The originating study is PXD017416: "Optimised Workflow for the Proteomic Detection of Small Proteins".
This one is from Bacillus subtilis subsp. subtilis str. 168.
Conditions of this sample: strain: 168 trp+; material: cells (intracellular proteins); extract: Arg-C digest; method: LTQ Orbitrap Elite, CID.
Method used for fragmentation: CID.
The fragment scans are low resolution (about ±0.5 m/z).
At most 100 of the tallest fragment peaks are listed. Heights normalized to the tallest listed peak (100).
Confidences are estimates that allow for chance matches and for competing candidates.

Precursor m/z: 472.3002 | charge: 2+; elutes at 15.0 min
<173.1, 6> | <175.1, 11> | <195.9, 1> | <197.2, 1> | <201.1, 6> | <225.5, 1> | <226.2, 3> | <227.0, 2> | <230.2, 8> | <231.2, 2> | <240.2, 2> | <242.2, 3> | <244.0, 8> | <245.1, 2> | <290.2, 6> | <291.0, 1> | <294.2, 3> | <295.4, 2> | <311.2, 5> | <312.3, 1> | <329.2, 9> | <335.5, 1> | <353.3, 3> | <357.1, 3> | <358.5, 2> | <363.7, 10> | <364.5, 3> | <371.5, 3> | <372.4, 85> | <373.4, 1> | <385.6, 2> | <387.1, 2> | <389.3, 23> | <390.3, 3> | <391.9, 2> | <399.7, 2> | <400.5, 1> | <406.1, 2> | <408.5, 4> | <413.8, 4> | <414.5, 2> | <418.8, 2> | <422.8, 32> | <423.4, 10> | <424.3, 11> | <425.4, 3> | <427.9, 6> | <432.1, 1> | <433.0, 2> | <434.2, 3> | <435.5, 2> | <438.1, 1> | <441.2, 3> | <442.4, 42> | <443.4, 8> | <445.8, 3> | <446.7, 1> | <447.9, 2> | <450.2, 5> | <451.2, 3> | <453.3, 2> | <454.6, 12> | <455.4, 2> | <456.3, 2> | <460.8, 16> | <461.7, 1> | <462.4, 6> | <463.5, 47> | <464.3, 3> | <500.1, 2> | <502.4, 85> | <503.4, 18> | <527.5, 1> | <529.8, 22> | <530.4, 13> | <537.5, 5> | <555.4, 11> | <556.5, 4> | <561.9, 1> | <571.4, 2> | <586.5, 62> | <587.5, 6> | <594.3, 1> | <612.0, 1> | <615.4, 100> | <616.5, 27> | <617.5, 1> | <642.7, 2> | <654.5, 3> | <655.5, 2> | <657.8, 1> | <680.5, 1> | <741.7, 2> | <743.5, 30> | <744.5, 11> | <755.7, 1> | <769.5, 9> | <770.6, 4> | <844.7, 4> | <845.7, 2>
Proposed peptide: VTKIIVDR - 0.99
Molecular formula: C42H78N12O12 | Cleavages seen: 7 of 7 | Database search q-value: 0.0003 | Source protein: Acyl carrier protein (acpA, P80643) | Residues: 8-15 | Organism: Bacillus subtilis | Neutral mass: 942.586 Da
Fragment ions:
y1 +R	175.1
y2 +D	290.2
y3 +V	389.3
y4 +I	502.4
y5 +I	615.4
y6 +K	743.5
y6^2	372.4
y7 +T	844.7
y7^2	422.8
b2 +VT	201.1
b3 +K	329.2
b4 +I	442.4
b5 +I	555.4
b6 +V	654.5
b7 +D	769.5
b3-18	311.2
b4-18	424.3
a2	173.1
precursor-18^2	463.5
y3 13C	390.3
b4 13C	443.4
y4 13C	503.4
b5 13C	556.5
y5 13C	616.5
y6 13C	744.5
b7 13C	770.6
y7 13C	845.7